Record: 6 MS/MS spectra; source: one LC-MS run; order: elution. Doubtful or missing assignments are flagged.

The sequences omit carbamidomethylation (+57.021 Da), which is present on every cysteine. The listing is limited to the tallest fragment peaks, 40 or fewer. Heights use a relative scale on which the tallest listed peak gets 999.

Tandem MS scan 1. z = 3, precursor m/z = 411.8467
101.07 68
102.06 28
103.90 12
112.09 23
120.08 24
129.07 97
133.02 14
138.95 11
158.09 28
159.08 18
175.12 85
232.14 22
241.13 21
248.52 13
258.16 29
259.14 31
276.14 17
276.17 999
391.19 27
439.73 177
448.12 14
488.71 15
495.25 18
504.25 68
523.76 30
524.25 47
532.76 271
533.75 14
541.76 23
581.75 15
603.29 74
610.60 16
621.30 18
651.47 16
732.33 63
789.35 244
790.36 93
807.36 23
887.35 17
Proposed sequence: AGETRFT[Phospho]DTR - 0.50 or AGET[Phospho]RFTDTR - 0.50
The doubt is over which residue is modified.
Protein: Elongation factor 2 (EEF2, P13639)
Taxon: Homo sapiens
Annotated peaks for the leading candidate: a(2) at 101.07, Imm-E at 102.06, Imm-R-NH3 at 112.09, Imm-F at 120.08, b(2) at 129.07, y(1)-NH3 at 158.09, y(1) at 175.12, y(2)-H2O at 258.16, y(2)-NH3 at 259.14, y(2) at 276.17, y(3) at 391.19, y(7)-H3PO4(2+) at 439.73, y(7)(2+) at 488.71, y(8)-H3PO4(2+) at 504.25, y(9)-H3PO4(2+) at 532.76, y(9)(2+) at 581.75, y(5)-H3PO4 at 621.30

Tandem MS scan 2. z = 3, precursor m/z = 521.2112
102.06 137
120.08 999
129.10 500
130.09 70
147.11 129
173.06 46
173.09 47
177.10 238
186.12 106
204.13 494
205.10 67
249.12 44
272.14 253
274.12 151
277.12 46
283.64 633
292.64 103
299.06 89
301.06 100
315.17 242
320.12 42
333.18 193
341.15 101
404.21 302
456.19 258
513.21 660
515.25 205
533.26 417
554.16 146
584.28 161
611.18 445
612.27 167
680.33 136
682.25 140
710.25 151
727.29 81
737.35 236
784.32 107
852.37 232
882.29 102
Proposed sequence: RDS[Phospho]DGVDGFEAEGK - 0.99
Protein: Zinc finger RNA-binding protein (ZFR, Q96KR1)
Taxon: Homo sapiens
Annotated peaks: Imm-E at 102.06, Imm-F at 120.08, y(1)-H2O at 129.10, y(1)-NH3 at 130.09, y(1) at 147.11, internal DG at 173.06, internal GF-CO at 177.10, y(2)-H2O at 186.12, y(2) at 204.13, internal GF at 205.10, internal FE-CO at 249.12, b(2) at 272.14, internal FE at 277.12, y(3)-H2O at 315.17, internal DGF at 320.12, y(3) at 333.18, b(3)-H3PO4 at 341.15, y(4) at 404.21, b(4)-H3PO4 at 456.19, b(5)-H3PO4 at 513.21, y(5)-H2O at 515.25, y(5) at 533.26, b(4) at 554.16, b(5) at 611.18, b(6)-H3PO4 at 612.27, y(6) at 680.33, a(6) at 682.25, b(6) at 710.25, b(7)-H3PO4 at 727.29, y(7) at 737.35, b(8)-H3PO4 at 784.32, y(8) at 852.37, b(8) at 882.29

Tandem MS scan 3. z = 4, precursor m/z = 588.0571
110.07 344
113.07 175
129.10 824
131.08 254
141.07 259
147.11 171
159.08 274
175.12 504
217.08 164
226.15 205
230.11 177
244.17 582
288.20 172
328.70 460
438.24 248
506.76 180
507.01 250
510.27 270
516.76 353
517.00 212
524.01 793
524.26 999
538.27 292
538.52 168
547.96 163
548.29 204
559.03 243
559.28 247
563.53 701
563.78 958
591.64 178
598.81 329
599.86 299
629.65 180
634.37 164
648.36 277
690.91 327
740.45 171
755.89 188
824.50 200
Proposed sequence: GTDTQTPAVLS[Phospho]PSKTQATLKPK - 0.85 or other - 0.15
Protein: 28S rRNA (cytosine(4447)-C(5))-methyltransferase (NOP2, P46087)
Taxon: Homo sapiens
Annotated peaks: y(1)-H2O at 129.10, a(2) at 131.08, b(2)-H2O at 141.07, y(1) at 147.11, b(2) at 159.08, y(2)-H2O at 226.15, y(2) at 244.17, y(11)(2+) at 599.86, y(12)-H3PO4(2+) at 634.37, y(13)-H3PO4(2+) at 690.91, y(14)-H3PO4(2+) at 740.45, y(16)-H3PO4(2+) at 824.50

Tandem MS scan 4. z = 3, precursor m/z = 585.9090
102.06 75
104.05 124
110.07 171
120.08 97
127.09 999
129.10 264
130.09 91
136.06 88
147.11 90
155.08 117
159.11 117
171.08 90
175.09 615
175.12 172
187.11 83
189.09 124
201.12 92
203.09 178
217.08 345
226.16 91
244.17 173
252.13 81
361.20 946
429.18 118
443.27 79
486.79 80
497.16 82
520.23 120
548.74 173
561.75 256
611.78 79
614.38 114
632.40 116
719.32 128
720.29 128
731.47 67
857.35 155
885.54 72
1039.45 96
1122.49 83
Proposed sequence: AMSEVTS[Phospho]LHEDDWR - 0.85 or other - 0.15
Protein: Lipolysis-stimulated lipoprotein receptor (LSR, Q86X29)
Taxon: Homo sapiens
Annotated peaks: Imm-E at 102.06, Imm-M at 104.05, Imm-H at 110.07, a(2) at 175.09, y(1) at 175.12, b(2) at 203.09, y(2) at 361.20, y(6)(2+) at 429.18, internal EVTS[Phospho] at 497.16, y(8)-H3PO4(2+) at 520.23, y(5) at 720.29, y(6) at 857.35

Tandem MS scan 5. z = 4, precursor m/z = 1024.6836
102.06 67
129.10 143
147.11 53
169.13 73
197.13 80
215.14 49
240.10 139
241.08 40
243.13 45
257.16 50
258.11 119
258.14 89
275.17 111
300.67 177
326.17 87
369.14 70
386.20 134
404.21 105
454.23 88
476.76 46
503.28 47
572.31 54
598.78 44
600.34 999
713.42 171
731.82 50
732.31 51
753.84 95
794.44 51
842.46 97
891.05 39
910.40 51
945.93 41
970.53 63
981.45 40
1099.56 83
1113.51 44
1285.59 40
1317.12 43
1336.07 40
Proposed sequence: LKNGFPHPEPDCNPSEAASEES[Phospho]NS[Phospho]EIEQEIPVEQK - 0.30 or LKNGFPHPEPDCNPSEAAS[Phospho]EESNS[Phospho]EIEQEIPVEQK - 0.30 or LKNGFPHPEPDCNPSEAAS[Phospho]EES[Phospho]NSEIEQEIPVEQK - 0.25 or other - 0.15
The doubt is over which residue is modified.
Protein: Nucleolar RNA helicase 2 (DDX21, Q9NR30)
Taxon: Homo sapiens
Annotated peaks for the leading candidate: Imm-E at 102.06, y(1)-H2O at 129.10, y(1) at 147.11, internal PV-CO at 169.13, internal PV at 197.13, internal EI-CO at 215.14, internal EQ-H2O at 240.10, internal EI at 243.13, y(2)-H2O at 257.16, internal EQ at 258.11, y(2)-NH3 at 258.14, y(2) at 275.17, y(5)(2+) at 300.67, internal PVE at 326.17, y(3)-H2O at 386.20, y(3) at 404.21, internal PVEQ at 454.23, y(8)-H2O(2+) at 476.76, y(4) at 503.28, y(5) at 600.34, y(6) at 713.42, b(13)(2+) at 753.84, b(7) at 794.44, y(7) at 842.46, b(16)(2+) at 910.40, b(17)(2+) at 945.93, y(8) at 970.53, b(18)(2+) at 981.45, y(9) at 1099.56

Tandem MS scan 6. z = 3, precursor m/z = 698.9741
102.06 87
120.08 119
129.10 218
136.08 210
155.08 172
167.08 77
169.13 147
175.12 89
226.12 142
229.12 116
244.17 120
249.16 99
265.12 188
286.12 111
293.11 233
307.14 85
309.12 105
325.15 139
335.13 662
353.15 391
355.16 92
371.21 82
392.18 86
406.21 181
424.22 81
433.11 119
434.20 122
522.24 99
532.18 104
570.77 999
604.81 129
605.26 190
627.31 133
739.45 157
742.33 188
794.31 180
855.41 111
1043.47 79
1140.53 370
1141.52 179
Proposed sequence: [Gln->pyro-Glu]-QAS[Phospho]TVEYLPGMLHSNCPK - 0.65 or [Gln->pyro-Glu]-QAST[Phospho]VEYLPGMLHSNCPK - 0.25
The doubt is over which residue is modified.
Protein: Nonsense-mediated mRNA decay factor SMG8 (SMG8, Q8ND04)
Taxon: Homo sapiens
Annotated peaks for the leading candidate: Imm-E at 102.06, y(1)-H2O at 129.10, Imm-Y at 136.08, a(2) at 155.08, internal VE at 229.12, y(2) at 244.17, internal EY-CO at 265.12, internal PGM at 286.12, internal EY at 293.11, b(4)-H3PO4 at 353.15, internal VEY at 392.18, b(4)-H2O at 433.11, y(9)(2+) at 522.24, b(5)-H2O at 532.18, y(10)(2+) at 570.77, y(5) at 605.26, y(11)(2+) at 627.31, y(6) at 742.33, y(7) at 855.41, y(9) at 1043.47, y(10) at 1140.53

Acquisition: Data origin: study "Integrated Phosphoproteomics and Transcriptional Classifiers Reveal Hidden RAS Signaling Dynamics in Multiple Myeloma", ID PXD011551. Biological source: Homo sapiens. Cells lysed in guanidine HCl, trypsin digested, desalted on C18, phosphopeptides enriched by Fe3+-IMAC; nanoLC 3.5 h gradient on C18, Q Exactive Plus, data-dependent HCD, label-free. Recorded for this sample: health: multiple myeloma; strain: AMO-1; extract: phosphopeptide enrichment (Fe3+-IMAC). The enzyme used for digestion was trypsin. Spectra from Q Exactive Plus, fragmentation method HCD.